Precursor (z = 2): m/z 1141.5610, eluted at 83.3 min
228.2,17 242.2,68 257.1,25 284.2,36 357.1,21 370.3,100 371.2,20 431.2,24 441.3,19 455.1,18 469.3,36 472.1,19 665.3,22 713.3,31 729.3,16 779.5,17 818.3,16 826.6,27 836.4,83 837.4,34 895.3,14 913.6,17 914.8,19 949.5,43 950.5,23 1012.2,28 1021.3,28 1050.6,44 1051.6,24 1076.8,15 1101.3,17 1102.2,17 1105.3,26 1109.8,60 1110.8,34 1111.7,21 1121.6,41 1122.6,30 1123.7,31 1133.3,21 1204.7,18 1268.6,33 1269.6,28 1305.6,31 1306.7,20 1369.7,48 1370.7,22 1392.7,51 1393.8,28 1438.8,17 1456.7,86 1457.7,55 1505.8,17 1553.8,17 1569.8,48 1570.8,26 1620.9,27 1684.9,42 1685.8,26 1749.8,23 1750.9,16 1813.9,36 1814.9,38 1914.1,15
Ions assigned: {"b2": 242.2, "y2": 284.2, "b3": 370.3, "b3 M+1": 371.2, "y3": 431.2, "a4": 441.3, "b4": 469.3, "y5": 665.3, "b6": 713.3, "y6": 779.5, "b7": 826.6, "y7": 836.4, "y7 M+1": 837.4, "b8-H2O": 895.3, "b8": 913.6, "y8": 949.5, "y8 M+1": 950.5, "y18-H2O^2": 1012.2, "y18^2": 1021.3, "y9": 1050.6, "y9 M+1": 1051.6, "y10": 1121.6, "y10 M+1": 1122.6, "y11": 1268.6, "y11 M+1": 1269.6, "y12": 1369.7, "y12 M+1": 1370.7, "y13": 1456.7, "y13 M+1": 1457.7, "y14": 1569.8, "y14 M+1": 1570.8, "y15": 1684.9, "y15 M+1": 1685.8, "y16": 1813.9, "y16 M+1": 1814.9}
Hits:
1. LQQVEDLSTM(ox)ATLGNSFFHK: 99%
Modified residues: oxidation on M10; Elemental formula: C100H156N26O33S; Mass error: +1.1 ppm; Cleavages seen: 16 of 19; Precursor neutral mass: 2281.107 Da

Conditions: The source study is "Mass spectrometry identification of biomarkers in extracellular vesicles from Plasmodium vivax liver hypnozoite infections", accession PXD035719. Recorded for this sample: material: plasma extracellular vesicles. The peptides result from digestion with trypsin. Instrument: Orbitrap Fusion Lumos (fragmentation by HCD). Low-resolution MS/MS; allow 0.5 m/z on fragment masses.